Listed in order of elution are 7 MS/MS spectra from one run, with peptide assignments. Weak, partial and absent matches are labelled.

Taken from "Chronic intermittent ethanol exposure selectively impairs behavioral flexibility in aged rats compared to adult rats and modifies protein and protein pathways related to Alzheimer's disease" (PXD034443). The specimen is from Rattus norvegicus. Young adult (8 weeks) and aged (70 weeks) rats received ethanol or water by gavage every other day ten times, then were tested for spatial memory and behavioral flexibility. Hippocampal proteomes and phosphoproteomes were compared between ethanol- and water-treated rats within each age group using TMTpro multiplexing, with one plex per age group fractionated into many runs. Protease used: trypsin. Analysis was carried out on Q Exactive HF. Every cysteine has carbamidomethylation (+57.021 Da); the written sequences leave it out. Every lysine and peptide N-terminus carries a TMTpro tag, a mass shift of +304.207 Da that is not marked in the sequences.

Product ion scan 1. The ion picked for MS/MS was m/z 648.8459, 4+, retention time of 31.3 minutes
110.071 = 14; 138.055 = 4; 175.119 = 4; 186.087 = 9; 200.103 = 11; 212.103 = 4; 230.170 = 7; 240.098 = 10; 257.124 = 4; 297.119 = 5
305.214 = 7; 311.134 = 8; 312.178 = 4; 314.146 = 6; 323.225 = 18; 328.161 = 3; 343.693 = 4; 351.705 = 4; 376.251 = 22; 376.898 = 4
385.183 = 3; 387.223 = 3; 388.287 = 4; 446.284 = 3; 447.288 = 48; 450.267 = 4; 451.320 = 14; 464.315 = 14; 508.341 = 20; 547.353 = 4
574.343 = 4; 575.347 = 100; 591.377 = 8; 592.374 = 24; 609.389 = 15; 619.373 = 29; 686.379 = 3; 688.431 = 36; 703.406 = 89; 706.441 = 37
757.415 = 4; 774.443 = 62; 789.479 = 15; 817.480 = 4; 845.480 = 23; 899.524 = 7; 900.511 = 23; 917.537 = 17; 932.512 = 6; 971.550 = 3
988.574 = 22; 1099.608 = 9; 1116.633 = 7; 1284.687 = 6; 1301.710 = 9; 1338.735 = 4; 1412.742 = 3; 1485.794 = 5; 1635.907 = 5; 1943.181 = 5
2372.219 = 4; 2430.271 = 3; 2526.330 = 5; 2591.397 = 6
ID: AAQQAASSSGQGQQAQT(-h2o)PTGK
Match probability: 85%
Close rivals: another sequence or form, 15%
Formula: C95[13C]14H180N30[15N]4O38
Precursor mass error: -0.2 ppm
Bonds covered: 16 of 20
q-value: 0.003
Protein match: non-specific serine/threonine protein kinase (Csnk1a1, A0ABK0LL64)
Observed mass: 2591.354 Da
Stretches of unproven order: S8-Q11, G12-Q13
Peaks accounted for:
| m/z | ion |
|---|---|
| 186.087 | int GQ |
| 200.103 | int AQ |
| 212.103 | int QT(-h2o) |
| 257.124 | int QQ |
| 305.214 | whole tag |
| 314.146 | int QGQ |
| 328.161 | int AQQ |
| 376.251 | b_1 |
| 385.183 | int GQQA |
| 447.288 | b_2 |
| 450.267 | y_6-H2O++ |
| 451.320 | y_1 |
| 508.341 | y_2 |
| 547.353 | a_3 |
| 575.347 | b_3 |
| 591.377 | y_3-H2O |
| 609.389 | y_3 |
| 686.379 | b_4-NH3 |
| 688.431 | y_4-H2O |
| 703.406 | b_4 |
| 706.441 | y_4 |
| 757.415 | b_5-NH3 |
| 774.443 | b_5 |
| 789.479 | y_5 |
| 817.480 | a_6 |
| 845.480 | b_6 |
| 899.524 | y_6-H2O |
| 900.511 | y_6-NH3 |
| 917.537 | y_6 |
| 932.512 | b_7 |
| 971.550 | y_7-NH3 |
| 988.574 | y_7 |
| 1099.608 | y_8-NH3 |
| 1116.633 | y_8 |
| 1284.687 | y_10-NH3 |
| 1301.710 | y_10 |
| 1412.742 | y_11-NH3 |

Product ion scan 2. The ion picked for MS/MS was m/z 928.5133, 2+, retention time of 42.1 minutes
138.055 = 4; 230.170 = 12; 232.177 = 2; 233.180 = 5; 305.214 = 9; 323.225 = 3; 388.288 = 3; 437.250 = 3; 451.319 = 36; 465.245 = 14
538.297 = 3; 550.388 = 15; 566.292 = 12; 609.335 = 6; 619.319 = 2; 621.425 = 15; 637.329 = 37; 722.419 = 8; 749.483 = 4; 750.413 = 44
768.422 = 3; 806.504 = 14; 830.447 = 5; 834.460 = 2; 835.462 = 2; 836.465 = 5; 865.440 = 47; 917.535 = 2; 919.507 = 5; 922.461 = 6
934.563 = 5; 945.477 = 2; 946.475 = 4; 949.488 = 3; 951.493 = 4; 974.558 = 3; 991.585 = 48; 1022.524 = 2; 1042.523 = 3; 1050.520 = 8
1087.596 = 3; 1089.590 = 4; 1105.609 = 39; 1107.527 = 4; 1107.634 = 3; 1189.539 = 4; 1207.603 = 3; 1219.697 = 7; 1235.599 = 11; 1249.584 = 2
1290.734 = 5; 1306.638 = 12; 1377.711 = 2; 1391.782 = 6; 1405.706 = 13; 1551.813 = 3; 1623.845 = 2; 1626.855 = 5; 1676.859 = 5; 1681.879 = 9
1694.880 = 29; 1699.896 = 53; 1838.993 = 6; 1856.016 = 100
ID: CTAIN(deam)GQGQAVK
Match probability: 99%
Formula: C66[13C]14H136N18[15N]4O25S
Precursor mass error: +0.1 ppm
Bonds covered: 11 of 11
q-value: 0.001
Protein match: Intercellular adhesion molecule 5 (Icam5, D4A435)
Observed mass: 1855.012 Da
Stretches of unproven order: none
Peaks accounted for:
| m/z | ion |
|---|---|
| 305.214 | whole tag |
| 437.250 | a_1 |
| 451.319 | y_1 |
| 465.245 | b_1 |
| 538.297 | a_2 |
| 550.388 | y_2 |
| 566.292 | b_2 |
| 609.335 | a_3 |
| 619.319 | b_3-H2O |
| 621.425 | y_3 |
| 637.329 | b_3 |
| 722.419 | a_4 |
| 749.483 | y_4 |
| 750.413 | b_4 |
| 806.504 | y_5 |
| 865.440 | b_5 |
| 917.535 | y_6-NH3 |
| 919.507 | prec-H2O++ |
| 922.461 | b_6 |
| 934.563 | y_6 |
| 974.558 | y_7-NH3 |
| 991.585 | y_7 |
| 1022.524 | a_7 |
| 1050.520 | b_7 |
| 1089.590 | y_8-NH3 |
| 1207.603 | a_9 |
| 1219.697 | y_9 |
| 1235.599 | b_9 |
| 1290.734 | y_10 |
| 1306.638 | b_10 |
| 1377.711 | a_11 |
| 1391.782 | y_11 |
| 1405.706 | b_11 |
| 1856.016 | prec |

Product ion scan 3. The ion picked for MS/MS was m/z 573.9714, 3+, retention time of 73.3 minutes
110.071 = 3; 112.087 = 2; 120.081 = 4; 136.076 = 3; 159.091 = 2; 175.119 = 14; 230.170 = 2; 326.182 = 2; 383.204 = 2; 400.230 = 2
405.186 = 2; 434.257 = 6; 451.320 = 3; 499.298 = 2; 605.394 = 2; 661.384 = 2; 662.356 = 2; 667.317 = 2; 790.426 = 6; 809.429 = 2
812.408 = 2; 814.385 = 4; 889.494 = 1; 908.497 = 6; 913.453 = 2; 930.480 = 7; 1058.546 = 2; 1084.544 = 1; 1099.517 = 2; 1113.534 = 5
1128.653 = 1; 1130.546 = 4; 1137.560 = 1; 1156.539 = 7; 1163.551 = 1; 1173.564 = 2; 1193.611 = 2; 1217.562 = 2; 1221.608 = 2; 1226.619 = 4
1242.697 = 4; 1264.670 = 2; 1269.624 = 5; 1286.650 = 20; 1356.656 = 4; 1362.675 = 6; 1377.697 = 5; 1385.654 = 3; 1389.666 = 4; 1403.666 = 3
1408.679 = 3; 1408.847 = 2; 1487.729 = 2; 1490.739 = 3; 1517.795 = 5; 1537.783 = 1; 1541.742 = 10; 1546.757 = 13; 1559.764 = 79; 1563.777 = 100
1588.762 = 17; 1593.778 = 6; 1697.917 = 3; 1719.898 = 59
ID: ELGGEVFYVGPAR plus a sodium ion in place of a proton (+21.982 Da), site not determined
Match probability: 90%
Protein match: Neurocan core protein (Ncan, P55067)
Observed mass: 1718.892 Da
Peaks accounted for:
| m/z | ion |
|---|---|
| 112.087 | immonium R-NH3 |
| 120.081 | immonium F |
| 136.076 | immonium Y |
| 175.119 | y_1 |
| 326.182 | y_3-NH3 |
| 383.204 | y_4-NH3 |
| 400.230 | y_4 |
| 434.257 | b_1 |
| 499.298 | y_5 |
| 661.384 | b_4 |
| 662.356 | y_6 |
| 809.429 | y_7 |
| 812.408 | b_5 |
| 908.497 | y_8 |
| 1058.546 | b_7 |
| 1099.517 | y_10-NH3 |
| 1156.539 | y_11-NH3 |
| 1173.564 | y_11 |
| 1193.611 | a_8 |
| 1221.608 | b_8 |
| 1269.624 | y_12-NH3 |
| 1286.650 | y_12 |
| 1377.697 | b_10 |
| 1719.898 | prec |

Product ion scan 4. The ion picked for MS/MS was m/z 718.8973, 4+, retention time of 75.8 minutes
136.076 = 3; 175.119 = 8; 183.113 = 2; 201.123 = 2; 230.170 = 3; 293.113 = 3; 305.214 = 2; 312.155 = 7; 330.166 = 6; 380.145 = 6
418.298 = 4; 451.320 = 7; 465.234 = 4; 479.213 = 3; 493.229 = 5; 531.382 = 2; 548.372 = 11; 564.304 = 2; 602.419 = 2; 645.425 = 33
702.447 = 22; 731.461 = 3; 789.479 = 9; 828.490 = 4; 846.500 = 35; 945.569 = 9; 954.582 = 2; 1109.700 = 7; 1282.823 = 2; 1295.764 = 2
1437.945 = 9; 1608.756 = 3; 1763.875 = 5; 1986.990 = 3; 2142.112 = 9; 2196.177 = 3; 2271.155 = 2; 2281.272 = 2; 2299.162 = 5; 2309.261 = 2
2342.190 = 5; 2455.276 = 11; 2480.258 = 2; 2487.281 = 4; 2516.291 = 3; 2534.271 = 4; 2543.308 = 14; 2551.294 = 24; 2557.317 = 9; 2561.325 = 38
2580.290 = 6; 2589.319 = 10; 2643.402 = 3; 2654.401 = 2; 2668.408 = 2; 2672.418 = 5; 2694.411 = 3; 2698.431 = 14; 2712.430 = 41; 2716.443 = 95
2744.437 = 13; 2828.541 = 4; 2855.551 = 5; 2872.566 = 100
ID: IIAEGANGPTTPEADKIFLER, carrying a sodium ion in place of a proton (+21.982 Da) at an undetermined site
Match probability: 40%
Close rivals: another sequence or form, 60%
Observed mass: 2871.560 Da
Peaks accounted for:
| m/z | ion |
|---|---|
| 175.119 | y_1 |
| 305.214 | whole tag |
| 418.298 | b_1 |
| 531.382 | b_2 |
| 602.419 | b_3 |
| 731.461 | b_4 |
| 1109.700 | y_6 |
| 1295.764 | y_8 |
| 1763.875 | b_15 |
| 2142.112 | y_17 |
| 2196.177 | b_16 |
| 2271.155 | y_18 |
| 2281.272 | a_17 |
| 2309.261 | b_17 |
| 2342.190 | y_19 |
| 2455.276 | y_20 |
| 2872.566 | prec |

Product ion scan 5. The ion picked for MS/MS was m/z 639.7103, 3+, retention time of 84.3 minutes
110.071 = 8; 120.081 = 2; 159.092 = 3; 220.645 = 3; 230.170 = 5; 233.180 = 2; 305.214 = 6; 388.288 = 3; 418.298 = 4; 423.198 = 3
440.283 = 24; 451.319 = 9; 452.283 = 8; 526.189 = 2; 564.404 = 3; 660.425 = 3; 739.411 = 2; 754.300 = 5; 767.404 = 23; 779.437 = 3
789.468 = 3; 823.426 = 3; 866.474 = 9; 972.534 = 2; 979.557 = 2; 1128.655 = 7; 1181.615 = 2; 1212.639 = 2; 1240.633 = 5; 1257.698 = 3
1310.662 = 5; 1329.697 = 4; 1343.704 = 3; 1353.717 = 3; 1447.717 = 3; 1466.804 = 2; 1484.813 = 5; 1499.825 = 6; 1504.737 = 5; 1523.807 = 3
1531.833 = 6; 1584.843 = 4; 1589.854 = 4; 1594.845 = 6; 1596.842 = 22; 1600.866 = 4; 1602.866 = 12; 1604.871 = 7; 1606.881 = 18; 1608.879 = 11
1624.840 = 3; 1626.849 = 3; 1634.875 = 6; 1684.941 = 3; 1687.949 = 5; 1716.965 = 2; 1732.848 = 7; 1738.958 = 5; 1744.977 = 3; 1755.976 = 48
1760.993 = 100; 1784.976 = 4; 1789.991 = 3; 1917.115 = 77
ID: LLEETQAELLK plus a sodium ion in place of a proton (+21.982 Da), site not determined
Match probability: 40%
Close rivals: another sequence or form, 60%
Observed mass: 1916.109 Da
Peaks accounted for:
| m/z | ion |
|---|---|
| 305.214 | whole tag |
| 418.298 | b_1 |
| 451.319 | y_1 |
| 564.404 | y_2 |
| 660.425 | b_3 |
| 789.468 | b_4 |
| 1128.655 | y_7 |
| 1212.639 | a_8 |
| 1240.633 | b_8 |
| 1257.698 | y_8 |
| 1353.717 | b_9 |
| 1466.804 | b_10 |
| 1499.825 | y_10 |
| 1917.115 | prec |

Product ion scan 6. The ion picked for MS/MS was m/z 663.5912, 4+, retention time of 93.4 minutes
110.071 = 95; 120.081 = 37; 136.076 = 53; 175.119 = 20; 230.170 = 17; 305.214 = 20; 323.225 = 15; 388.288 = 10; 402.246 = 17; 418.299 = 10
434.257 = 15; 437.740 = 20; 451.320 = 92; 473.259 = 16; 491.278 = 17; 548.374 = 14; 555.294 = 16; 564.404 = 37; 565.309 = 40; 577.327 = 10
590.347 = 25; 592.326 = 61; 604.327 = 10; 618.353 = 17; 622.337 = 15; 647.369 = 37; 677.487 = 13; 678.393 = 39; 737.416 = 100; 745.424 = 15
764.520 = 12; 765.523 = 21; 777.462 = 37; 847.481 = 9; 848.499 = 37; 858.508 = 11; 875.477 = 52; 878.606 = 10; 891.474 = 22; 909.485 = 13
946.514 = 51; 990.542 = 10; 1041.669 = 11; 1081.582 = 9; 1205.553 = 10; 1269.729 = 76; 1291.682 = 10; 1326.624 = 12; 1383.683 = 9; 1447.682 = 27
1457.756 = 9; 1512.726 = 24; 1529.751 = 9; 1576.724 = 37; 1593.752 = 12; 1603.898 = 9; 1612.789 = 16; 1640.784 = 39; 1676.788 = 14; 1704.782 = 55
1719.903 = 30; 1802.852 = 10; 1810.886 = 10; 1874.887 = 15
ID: QGQYSPM(ox)AIEEQVAVIYAGVR + a sodium ion in place of a proton (+21.982 Da) (site open)
Match probability: 80%
Close rivals: QGQYSP(ox)MAIEEQVAVIYAGVR with a sodium ion in place of a proton (+21.982 Da); the site is not settled, 10%
The peaks do not settle the modification site.
Observed mass: 2650.336 Da
Peaks accounted for, taking the likeliest candidate:
| m/z | ion |
|---|---|
| 136.076 | immonium Y |
| 175.119 | y_1 |
| 305.214 | whole tag |
| 402.246 | y_4 |
| 565.309 | y_5 |
| 618.353 | b_3 |
| 678.393 | y_6 |
| 777.462 | y_7 |
| 848.499 | y_8 |
| 1383.683 | b_10-CH4SO |
| 1447.682 | b_10 |
| 1512.726 | b_11-CH4SO |
| 1576.724 | b_11 |
| 1640.784 | b_12-CH4SO |
| 1676.788 | a_12 |
| 1704.782 | b_12 |
| 1719.903 | y_16-CH4SO |
| 1810.886 | b_14-CH4SO |
| 1874.887 | b_14 |

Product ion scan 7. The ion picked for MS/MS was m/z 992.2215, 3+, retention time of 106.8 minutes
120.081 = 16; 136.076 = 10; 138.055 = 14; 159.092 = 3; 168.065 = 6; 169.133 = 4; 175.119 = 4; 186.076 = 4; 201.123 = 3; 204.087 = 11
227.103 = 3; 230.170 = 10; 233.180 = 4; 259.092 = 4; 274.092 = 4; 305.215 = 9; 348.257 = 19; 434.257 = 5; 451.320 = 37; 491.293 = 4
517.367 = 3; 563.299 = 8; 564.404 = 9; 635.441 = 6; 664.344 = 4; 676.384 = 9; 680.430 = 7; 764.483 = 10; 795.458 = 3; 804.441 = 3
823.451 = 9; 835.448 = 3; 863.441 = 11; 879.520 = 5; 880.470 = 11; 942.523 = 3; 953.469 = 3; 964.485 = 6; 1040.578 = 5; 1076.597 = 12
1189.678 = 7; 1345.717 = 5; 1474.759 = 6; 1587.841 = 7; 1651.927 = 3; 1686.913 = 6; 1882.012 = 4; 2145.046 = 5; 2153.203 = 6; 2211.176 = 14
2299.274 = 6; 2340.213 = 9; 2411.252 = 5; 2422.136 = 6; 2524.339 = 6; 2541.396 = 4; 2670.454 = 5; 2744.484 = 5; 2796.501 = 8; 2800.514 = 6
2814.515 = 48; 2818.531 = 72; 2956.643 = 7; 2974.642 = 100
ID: EEIFGPVLVVLETETLDEAIK, carrying a sodium ion in place of a proton (+21.982 Da) at an undetermined site
Match probability: 90%
Protein match: Methylmalonate-semialdehyde/malonate-semialdehyde dehydrogenase [acylating], mitochondrial (Aldh6a1, Q02253)
Observed mass: 2973.643 Da
Peaks accounted for:
| m/z | ion |
|---|---|
| 120.081 | immonium F |
| 305.215 | whole tag |
| 434.257 | b_1 |
| 451.320 | y_1 |
| 563.299 | b_2 |
| 564.404 | y_2 |
| 635.441 | y_3 |
| 676.384 | b_3 |
| 764.483 | y_4 |
| 795.458 | a_4 |
| 823.451 | b_4 |
| 835.448 | y_12-NH3++ |
| 880.470 | b_5 |
| 1076.597 | b_7 |
| 1189.678 | b_8 |
| 1474.759 | y_10 |
| 1587.841 | y_11 |
| 1651.927 | b_12 |
| 1686.913 | y_12 |
| 1882.012 | b_14 |
| 2211.176 | b_17 |
| 2299.274 | y_18 |
| 2340.213 | b_18 |
| 2411.252 | b_19 |
| 2524.339 | b_20 |
| 2541.396 | y_20 |
| 2974.642 | prec |